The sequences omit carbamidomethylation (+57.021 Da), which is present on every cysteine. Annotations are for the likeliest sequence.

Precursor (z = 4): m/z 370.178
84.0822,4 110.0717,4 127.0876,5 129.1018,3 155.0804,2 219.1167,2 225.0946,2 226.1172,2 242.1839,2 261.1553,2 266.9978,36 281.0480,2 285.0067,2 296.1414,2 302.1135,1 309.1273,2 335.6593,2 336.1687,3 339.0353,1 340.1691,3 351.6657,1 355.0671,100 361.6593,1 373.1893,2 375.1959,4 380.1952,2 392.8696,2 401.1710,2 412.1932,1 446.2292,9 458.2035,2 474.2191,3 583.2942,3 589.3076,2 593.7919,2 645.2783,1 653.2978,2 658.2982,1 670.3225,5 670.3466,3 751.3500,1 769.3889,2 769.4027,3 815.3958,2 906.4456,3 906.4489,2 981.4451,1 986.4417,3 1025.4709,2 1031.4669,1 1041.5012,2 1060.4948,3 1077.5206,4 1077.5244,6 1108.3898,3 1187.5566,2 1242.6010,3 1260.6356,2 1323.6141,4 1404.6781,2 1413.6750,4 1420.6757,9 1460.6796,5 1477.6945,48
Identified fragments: 1477.6945 -> parent, 446.2292 -> y4, 1420.6757 -> y13, 127.0876 -> a2, 670.3225 -> y6, 1323.6141 -> y12, 375.1959 -> y3, 1077.5206 -> y10, 110.0717 -> immonium H, 474.2191 -> y13+++, 129.1018 -> y1-H2O, 1060.4948 -> y10-NH3, 583.2942 -> y5, 653.2978 -> y6-NH3, 906.4489 -> y8, 261.1553 -> y2, 392.8696 -> y11+++, 769.3889 -> y7, 335.6593 -> y6++, 155.0804 -> b2, 458.2035 -> b5, 302.1135 -> b3
Best match: GPM[+15.9949]VGNHVSHANNK 0.99
Formula: C60H96N22O20S | Intensity explained: 35% | Cleavages seen: 12 of 13 | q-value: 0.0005 | Taxon: Helicobacter pylori

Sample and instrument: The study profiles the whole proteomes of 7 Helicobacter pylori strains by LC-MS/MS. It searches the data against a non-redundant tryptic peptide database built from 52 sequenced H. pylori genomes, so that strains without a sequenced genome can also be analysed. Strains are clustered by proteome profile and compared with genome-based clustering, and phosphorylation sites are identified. Experimental condition: organism: Helicobacter pylori. Proteins were cut into peptides with trypsin.